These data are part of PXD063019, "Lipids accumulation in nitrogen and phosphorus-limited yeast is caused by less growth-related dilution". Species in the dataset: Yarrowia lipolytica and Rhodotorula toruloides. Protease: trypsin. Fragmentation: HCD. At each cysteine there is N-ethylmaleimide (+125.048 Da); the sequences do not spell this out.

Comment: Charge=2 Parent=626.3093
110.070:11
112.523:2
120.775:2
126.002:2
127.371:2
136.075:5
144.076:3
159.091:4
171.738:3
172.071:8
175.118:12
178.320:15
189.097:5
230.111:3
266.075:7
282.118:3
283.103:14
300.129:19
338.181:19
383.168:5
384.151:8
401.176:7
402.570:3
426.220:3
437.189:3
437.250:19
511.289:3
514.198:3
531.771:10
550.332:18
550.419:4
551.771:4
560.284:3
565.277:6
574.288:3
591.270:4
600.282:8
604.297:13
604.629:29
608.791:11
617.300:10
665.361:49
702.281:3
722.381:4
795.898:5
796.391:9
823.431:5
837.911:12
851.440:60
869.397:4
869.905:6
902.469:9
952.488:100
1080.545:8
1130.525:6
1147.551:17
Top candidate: NGQTWDIVYR (99%)
PTMs: none | Matched intensity: 64% | Backbone bonds with an ion: 8 of 9 | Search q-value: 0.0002 | Residues whose order the peaks leave open: N1-G2
Peak identities:
110.070:11 [?]
112.523:2 [?]
120.775:2 [?]
126.002:2 [?]
127.371:2 [?]
136.075:5 [imm. Y]
144.076:3 [a2]
159.091:4 [imm. W]
171.738:3 [?]
172.071:8 [b2]
175.118:12 [y1]
178.320:15 [?]
189.097:5 [?]
230.111:3 [int. QT]
266.075:7 [?]
282.118:3 [b3-H2O]
283.103:14 [b3-NH3]
300.129:19 [b3]
338.181:19 [y2]
383.168:5 [b4-H2O]
384.151:8 [b4-NH3]
401.176:7 [b4]
402.570:3 [?]
426.220:3 [y6 2+]
437.189:3 [?]
437.250:19 [y3]
511.289:3 [?]
514.198:3 [?]
531.771:10 [y8-H2O 2+]
550.332:18 [y4]
550.419:4 [?]
551.771:4 [?]
560.284:3 [y9-H2O 2+]
565.277:6 [?]
574.288:3 [?]
591.270:4 [?]
600.282:8 [?]
604.297:13 [?]
604.629:29 [?]
608.791:11 [?]
617.300:10 [prec-H2O 2+]
665.361:49 [y5]
702.281:3 [b6]
722.381:4 [?]
795.898:5 [?]
796.391:9 [?]
823.431:5 [?]
837.911:12 [?]
851.440:60 [y6]
869.397:4 [?]
869.905:6 [?]
902.469:9 [?]
952.488:100 [y7]
1080.545:8 [y8]
1130.525:6 [?]
1147.551:17 [?]